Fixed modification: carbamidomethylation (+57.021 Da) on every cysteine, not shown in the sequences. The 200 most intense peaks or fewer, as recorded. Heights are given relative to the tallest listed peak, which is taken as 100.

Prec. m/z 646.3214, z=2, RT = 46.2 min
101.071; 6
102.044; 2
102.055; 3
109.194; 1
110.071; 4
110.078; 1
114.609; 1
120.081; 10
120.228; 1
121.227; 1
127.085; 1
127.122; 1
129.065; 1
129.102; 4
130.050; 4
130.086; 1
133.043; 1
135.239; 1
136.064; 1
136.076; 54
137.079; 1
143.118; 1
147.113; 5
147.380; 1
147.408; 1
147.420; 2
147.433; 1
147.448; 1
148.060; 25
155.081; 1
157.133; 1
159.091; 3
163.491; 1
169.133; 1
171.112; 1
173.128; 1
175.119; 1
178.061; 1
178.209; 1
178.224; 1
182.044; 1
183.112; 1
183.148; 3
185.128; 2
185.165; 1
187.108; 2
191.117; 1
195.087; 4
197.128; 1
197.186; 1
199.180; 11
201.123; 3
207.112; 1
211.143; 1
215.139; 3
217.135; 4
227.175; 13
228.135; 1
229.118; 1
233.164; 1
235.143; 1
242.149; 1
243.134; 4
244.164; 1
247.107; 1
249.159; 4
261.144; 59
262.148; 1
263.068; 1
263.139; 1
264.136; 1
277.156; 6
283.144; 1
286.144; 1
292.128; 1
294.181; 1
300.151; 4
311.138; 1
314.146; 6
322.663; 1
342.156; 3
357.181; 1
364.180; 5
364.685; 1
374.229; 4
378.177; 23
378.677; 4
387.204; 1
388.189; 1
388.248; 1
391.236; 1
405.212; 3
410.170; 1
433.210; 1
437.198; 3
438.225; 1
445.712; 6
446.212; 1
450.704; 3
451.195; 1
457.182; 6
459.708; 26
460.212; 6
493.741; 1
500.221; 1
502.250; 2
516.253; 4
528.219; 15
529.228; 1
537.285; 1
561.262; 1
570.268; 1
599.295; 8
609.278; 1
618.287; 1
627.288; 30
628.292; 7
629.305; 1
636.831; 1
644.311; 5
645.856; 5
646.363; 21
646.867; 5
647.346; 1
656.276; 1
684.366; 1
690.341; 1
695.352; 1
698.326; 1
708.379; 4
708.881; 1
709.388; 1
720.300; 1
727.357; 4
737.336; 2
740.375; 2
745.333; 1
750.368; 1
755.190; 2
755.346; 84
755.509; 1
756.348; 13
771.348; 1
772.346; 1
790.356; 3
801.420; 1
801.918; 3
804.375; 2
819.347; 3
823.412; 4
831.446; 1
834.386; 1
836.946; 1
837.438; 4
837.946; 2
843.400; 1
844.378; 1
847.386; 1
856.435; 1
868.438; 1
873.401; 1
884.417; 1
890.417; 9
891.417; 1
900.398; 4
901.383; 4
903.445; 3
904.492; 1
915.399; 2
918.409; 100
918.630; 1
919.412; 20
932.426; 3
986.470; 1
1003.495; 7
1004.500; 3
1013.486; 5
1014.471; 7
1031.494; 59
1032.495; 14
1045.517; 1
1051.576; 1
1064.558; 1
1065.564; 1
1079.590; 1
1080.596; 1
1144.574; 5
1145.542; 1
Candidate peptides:
#1 GHFDAVQYLLE	99%
Mods: none; Calculated monoisotopic mass: 1290.6245 Da; Precursor mass error: +2.9 ppm; Peptide ends: one end was not made by the enzyme
Interpreted peaks: 101.07 = imm(Q); 102.06 = imm(E); 110.07 = imm(H); 120.08 = imm(F); 130.05 = y1-H2O; 136.08 = imm(Y); 137.08 = imm(Y) 13C; 143.12 = AV-CO internal; 148.06 = y1; 171.11 = AV internal; 195.09 = b2; 199.18 = LL-CO internal; 227.18 = LL internal; 228.14 = VQ internal; 243.13 = y2-H2O; 249.16 = YL-CO internal; 261.14 = y2; 262.15 = y2 13C; 264.14 = QY-CO internal; 277.16 = YL internal; 286.14 = DAV internal; 292.13 = QY internal; 314.15 = b6++; 342.16 = b3; 374.23 = y3; 378.18 = b7++; 378.68 = b7++ 13C; 405.21 = QYL internal; 433.21 = FDAV internal; 450.70 = b8-H2O++; 451.20 = b8-NH3++; 457.18 = b4; 459.71 = b8++; 460.21 = b8++ 13C; 500.22 = a5; 516.25 = b9++; 528.22 = b5; 529.23 = b5 13C; 537.29 = y4; 599.30 = a6; 609.28 = b6-H2O; 627.29 = b6; 628.29 = b6 13C; 629.31 = b6 13C2; 727.36 = a7; 737.34 = b7-H2O; 755.35 = b7; 756.35 = b7 13C; 890.42 = a8; 891.42 = a8 13C; 900.40 = b8-H2O; 901.38 = b8-NH3; 918.41 = b8; 919.41 = b8 13C; 1003.50 = a9; 1004.50 = a9 13C; 1013.49 = b9-H2O; 1014.47 = b9-NH3; 1031.49 = b9; 1032.50 = b9 13C; 1144.57 = b10

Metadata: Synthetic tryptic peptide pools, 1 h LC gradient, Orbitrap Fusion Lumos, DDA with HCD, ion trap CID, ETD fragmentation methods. Fragmentation = HCD. The sample consists of synthetic peptides.